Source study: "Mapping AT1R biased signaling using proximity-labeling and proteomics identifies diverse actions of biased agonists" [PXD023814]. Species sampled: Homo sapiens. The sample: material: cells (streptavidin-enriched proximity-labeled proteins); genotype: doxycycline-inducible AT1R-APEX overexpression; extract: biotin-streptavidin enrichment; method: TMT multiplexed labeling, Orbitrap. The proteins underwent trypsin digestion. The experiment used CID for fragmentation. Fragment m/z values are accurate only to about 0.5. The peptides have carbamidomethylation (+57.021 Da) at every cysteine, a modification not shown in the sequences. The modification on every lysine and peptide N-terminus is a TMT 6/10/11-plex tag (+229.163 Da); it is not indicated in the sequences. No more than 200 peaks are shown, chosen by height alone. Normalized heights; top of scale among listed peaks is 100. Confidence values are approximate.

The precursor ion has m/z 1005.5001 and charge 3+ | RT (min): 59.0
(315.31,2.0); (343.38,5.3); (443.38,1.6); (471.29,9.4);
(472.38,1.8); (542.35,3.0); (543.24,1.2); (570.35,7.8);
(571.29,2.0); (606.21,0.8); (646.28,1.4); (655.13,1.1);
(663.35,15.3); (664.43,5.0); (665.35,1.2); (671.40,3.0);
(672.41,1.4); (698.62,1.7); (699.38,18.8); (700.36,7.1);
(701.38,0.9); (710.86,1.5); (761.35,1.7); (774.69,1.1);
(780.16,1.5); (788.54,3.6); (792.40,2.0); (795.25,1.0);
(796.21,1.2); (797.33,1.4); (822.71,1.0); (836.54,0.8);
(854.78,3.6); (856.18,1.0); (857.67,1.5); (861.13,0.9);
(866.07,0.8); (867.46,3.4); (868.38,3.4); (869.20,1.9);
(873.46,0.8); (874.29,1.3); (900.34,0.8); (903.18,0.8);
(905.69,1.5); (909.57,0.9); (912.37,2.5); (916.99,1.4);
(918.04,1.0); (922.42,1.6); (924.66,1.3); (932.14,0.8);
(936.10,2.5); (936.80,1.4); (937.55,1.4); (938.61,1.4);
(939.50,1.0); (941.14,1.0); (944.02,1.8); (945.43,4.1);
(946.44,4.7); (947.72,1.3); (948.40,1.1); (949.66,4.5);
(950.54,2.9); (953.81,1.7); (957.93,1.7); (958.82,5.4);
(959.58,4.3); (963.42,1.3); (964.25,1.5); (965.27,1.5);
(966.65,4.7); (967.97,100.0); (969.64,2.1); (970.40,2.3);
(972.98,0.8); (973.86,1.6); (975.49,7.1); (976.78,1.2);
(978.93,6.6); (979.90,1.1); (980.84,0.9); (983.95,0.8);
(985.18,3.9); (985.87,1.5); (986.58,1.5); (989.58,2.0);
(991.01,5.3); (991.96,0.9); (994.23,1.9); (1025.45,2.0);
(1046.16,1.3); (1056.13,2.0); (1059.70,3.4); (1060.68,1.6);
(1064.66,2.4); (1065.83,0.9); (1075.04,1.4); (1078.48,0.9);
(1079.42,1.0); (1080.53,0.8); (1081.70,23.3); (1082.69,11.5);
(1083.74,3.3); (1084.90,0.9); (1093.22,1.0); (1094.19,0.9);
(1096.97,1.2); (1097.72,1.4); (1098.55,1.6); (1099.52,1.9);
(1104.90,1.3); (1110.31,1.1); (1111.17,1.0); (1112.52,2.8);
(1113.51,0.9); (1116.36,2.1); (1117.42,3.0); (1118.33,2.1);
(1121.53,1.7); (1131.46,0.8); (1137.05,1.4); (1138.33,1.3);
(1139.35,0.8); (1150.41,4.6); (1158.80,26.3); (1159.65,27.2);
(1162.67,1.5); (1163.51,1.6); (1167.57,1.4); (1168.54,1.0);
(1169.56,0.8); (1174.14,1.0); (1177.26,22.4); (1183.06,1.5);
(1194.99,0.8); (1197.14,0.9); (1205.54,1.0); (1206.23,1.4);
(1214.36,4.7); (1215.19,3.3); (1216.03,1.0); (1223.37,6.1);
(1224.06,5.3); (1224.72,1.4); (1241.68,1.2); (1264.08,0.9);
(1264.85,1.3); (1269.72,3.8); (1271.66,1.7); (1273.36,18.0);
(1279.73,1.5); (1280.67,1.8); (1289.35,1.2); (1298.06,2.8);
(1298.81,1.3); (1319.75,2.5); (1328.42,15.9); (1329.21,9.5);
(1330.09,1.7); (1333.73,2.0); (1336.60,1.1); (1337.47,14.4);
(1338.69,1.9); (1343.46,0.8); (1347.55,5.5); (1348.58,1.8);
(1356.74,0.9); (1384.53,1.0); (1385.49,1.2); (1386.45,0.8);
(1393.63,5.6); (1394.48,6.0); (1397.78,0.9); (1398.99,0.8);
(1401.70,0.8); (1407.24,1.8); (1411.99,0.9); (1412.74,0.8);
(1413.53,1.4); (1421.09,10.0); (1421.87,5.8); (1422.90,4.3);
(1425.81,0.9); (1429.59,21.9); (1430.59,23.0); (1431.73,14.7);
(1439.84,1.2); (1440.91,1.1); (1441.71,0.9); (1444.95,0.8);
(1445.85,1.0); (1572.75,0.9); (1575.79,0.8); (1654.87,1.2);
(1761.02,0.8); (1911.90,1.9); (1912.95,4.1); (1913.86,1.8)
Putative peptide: LQVEPAVDTSGVQCYGPGIEGQGVFR, carrying a sodium ion in place of a proton (+21.982 Da) at an undetermined site
Probability: 0.40
Neutral mass: 3013.478 Da
Identified fragments:
* 1158.80 = y22++
* 1430.59 = b12-NH3
* 1429.59 = b12-H2O
* 699.38 = b4
* 1328.42 = y25-NH3++
* 663.35 = y6
* 1431.73 = b12-NH3 13C
* 1421.09 = b25++
* 471.29 = b2
* 570.35 = b3
* 700.36 = b4 13C
* 1223.37 = y23++
* 343.38 = b1
* 664.43 = y6 13C
* 966.65 = b7
* 945.43 = y9-NH3
* 788.54 = b13++
* 867.46 = b6
* 1059.70 = y10
* 671.40 = a4
* 542.35 = a3
* 969.64 = b16-H2O++
* 1116.36 = y11
* 792.40 = y7
* 571.29 = b3 13C
* 472.38 = b2 13C
* 1060.68 = y10 13C